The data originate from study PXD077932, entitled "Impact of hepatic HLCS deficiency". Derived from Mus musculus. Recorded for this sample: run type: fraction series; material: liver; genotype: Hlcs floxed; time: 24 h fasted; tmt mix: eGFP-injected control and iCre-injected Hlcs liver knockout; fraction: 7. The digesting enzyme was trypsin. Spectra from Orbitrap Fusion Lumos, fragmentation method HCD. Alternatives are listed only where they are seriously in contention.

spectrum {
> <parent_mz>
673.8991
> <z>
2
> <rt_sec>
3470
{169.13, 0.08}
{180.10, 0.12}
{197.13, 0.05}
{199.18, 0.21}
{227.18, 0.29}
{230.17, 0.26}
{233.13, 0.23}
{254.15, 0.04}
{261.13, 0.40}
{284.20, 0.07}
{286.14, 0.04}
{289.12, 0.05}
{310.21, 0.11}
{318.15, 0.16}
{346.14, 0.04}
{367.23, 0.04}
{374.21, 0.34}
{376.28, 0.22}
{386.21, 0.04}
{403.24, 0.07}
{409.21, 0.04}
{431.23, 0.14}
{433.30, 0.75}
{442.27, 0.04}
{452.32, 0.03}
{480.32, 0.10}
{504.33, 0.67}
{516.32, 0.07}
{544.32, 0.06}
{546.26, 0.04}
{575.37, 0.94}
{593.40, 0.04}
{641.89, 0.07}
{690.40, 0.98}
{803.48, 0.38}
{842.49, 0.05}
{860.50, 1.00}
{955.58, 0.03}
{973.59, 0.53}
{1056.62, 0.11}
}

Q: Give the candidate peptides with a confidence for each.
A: {"ILM(ox)LGLDAAGK(tmt)": "high, 99%"}

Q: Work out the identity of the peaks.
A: {"376.28": "y1", "433.30": "y2", "504.33": "y3", "575.37": "y4", "690.40": "y5", "803.48": "y6", "860.50": "y7", "973.59": "y8", "227.18": "b2", "374.21": "b3", "544.32": "b5", "842.49": "y7-H2O", "955.58": "y8-H2O", "1056.62": "y9-CH4SO", "310.21": "b3-CH4SO", "480.32": "b5-CH4SO", "593.40": "b6-CH4SO", "199.18": "a2", "516.32": "a5", "233.13": "internal LM(ox)-CO", "261.13": "internal LM(ox)", "284.20": "internal LGL", "286.14": "internal GLD", "318.15": "internal M(ox)LG", "431.23": "internal LM(ox)LG", "230.17": "tag ion"}